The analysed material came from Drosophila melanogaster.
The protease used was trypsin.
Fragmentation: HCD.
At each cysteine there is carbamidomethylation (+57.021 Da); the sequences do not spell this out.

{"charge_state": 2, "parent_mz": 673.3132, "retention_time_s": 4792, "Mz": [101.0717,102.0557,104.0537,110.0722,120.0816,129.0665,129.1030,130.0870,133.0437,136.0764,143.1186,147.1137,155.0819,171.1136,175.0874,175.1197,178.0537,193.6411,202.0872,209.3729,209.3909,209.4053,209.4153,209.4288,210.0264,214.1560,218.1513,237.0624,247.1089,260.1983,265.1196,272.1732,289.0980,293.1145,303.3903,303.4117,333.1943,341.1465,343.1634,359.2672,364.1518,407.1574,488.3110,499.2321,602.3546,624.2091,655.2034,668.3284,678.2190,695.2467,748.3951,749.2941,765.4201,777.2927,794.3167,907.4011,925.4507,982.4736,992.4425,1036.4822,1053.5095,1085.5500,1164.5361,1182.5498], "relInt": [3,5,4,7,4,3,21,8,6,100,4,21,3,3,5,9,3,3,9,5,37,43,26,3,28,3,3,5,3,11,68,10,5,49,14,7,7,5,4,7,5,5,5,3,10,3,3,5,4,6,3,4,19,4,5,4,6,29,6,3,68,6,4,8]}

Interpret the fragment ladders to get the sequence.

Converting the precursor at m/z 673.3132 (2+) to neutral mass gives 1344.612 Da.

y series, read from the C-terminus, beginning at water plus a proton (19.018):
y1 147.1137: +128.0959 = K
y2 260.1983: +113.0846 = L/I
y3 359.2672: +99.0689 = V
y4 488.3110: +129.0438 = E
y5 602.3546: +114.0436 = N
y6 765.4201: +163.0655 = Y
y7 925.4507: +160.0306 = C(+57.02)
y8 982.4736: +57.0229 = G
y9 1053.5095: +71.0359 = A
y10 1182.5498: +129.0403 = E
Going from the last y ion to the whole peptide (MH+): 163.07 = Y

b series, N-terminal end first, starting from the mass of a proton (1.007):
b2 293.1145: +292.1072 = a gap (could be E + Y, in either order)
b3 364.1518: +71.0373 = A

The peptide YEAGCYNEVLK is the match, with a theoretical mass of 1344.602 Da. Telling L from I takes more than these masses.

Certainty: 0.99
Fragment annotation:
101.0717	AG-CO internal
102.0557	imm. E
129.0665	AG internal
129.1030	y1-H2O
130.0870	y1-NH3
133.0437	imm. C(cam)
136.0764	imm. Y
147.1137	y1
260.1983	y2
265.1196	a2
289.0980	AGC internal
293.1145	b2
343.1634	NEV internal
359.2672	y3
364.1518	b3
407.1574	YNE internal
488.3110	y4
602.3546	y5
748.3951	y6-NH3
765.4201	y6
925.4507	y7
982.4736	y8
1036.4822	y9-NH3
1053.5095	y9
1164.5361	y10-H2O
1182.5498	y10